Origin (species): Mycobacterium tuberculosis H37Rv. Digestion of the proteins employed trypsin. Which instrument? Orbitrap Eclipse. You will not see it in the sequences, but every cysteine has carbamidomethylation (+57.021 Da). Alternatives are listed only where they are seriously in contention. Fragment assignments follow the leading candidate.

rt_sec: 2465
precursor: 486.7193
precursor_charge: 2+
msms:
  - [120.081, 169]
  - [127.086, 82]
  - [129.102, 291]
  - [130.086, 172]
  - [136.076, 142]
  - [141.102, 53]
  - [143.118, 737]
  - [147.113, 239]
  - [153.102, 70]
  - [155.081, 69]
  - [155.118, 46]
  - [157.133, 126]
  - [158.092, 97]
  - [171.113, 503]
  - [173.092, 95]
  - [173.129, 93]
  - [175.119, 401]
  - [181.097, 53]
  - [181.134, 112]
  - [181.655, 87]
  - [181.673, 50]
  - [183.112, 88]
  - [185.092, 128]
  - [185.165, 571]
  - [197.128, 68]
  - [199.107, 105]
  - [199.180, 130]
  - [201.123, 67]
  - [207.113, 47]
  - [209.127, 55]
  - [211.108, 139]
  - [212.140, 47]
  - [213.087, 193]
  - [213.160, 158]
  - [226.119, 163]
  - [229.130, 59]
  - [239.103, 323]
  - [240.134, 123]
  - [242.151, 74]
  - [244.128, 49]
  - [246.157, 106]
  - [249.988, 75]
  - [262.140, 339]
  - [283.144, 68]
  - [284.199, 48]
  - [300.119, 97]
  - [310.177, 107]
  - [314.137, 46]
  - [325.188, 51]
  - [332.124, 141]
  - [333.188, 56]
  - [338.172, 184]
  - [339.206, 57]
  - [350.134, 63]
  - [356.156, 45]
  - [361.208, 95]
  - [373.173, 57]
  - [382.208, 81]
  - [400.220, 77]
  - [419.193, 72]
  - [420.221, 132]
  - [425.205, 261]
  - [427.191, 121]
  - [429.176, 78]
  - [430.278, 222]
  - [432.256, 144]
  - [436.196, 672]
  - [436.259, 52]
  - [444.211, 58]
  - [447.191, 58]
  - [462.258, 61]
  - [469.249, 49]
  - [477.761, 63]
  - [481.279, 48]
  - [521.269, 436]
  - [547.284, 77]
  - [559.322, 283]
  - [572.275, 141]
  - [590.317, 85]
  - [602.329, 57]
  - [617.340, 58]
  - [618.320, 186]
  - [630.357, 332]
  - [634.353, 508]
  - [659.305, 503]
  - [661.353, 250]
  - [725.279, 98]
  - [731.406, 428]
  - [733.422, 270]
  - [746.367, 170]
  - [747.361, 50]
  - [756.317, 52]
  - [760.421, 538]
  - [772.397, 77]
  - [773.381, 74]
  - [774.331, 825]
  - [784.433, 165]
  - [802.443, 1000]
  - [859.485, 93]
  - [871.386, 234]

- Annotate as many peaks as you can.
  m/z 120.081: Imm-F
m/z 129.102: y1-H2O
m/z 130.086: y1-NH3
m/z 136.076: Imm-Y
m/z 147.113: y1
m/z 171.113: a2
m/z 181.097: b2-H2O
m/z 199.107: b2
m/z 244.128: y2-H2O
m/z 262.140: y2
m/z 300.119: internal PDS
m/z 314.137: b3
m/z 332.124: internal DSF-H2O
m/z 350.134: internal DSF
m/z 425.205: y3
m/z 427.191: y7-H2O++
m/z 436.196: y7++
m/z 447.191: internal PDSF
m/z 572.275: y4
m/z 659.305: y5
m/z 725.279: internal PDSFYD
m/z 756.317: y6-H2O
m/z 774.331: y6
m/z 871.386: y7

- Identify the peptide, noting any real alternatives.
  TPDSFYDK (99%)
Likely also present: AVATAEAIAR, charge 2, m/z 486.78; its peaks: y1 175.119, b3 242.151, y2 246.157, y4 430.278, y5 559.322, y6 630.357, y7 731.406, y8 802.443